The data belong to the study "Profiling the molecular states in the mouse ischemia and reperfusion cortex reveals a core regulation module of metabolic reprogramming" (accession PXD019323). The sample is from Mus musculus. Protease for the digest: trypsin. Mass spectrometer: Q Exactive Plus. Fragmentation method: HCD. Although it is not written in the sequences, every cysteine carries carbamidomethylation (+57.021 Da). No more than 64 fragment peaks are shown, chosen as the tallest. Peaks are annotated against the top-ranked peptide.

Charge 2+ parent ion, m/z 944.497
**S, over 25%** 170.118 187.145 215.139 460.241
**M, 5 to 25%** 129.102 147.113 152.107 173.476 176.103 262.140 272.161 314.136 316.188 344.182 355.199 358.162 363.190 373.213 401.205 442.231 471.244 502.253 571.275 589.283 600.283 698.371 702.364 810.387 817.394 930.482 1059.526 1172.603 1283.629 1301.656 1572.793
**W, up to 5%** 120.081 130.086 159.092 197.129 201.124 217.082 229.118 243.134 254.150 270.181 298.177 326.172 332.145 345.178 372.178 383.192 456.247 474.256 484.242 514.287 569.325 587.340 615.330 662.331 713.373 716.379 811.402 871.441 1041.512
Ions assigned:
147.113: y1
262.140: y2
363.190: y3
460.241: y4
589.283: y5
702.364: y6
817.394: y7
930.482: y8
1059.526: y9
1172.603: y10
1301.656: y11
1572.793: y13
215.139: b2
316.188: b3
373.213: b4
587.340: b5
716.379: b6
871.441: b15++
129.102: y1-H2O
130.086: y1-NH3
345.178: y3-H2O
442.231: y4-H2O
571.275: y5-H2O
1041.512: y9-H2O
1283.629: y11-H2O
197.129: b2-H2O
298.177: b3-H2O
355.199: b4-H2O
569.325: b5-H2O
698.371: b6-H2O
471.244: b8-NH3++
187.145: a2
201.124: internal ID-CO
217.082: internal TD
229.118: internal ID
243.134: internal EI
272.161: internal GK[+86.0368]
314.136: internal PTD
326.172: internal K[+86.0368]E-H2O
344.182: internal K[+86.0368]E
358.162: internal EID
372.178: internal EIE
383.192: internal GK[+86.0368]E-H2O
401.205: internal GK[+86.0368]E
502.253: internal TGK[+86.0368]E
514.287: internal GK[+86.0368]EI
Assignment: TLTGK[+86.0368]EIEIDIEPTDK
How sure: fairly confident
Formula: C82H138N18O32; Explained intensity: 82%; Species: Mus musculus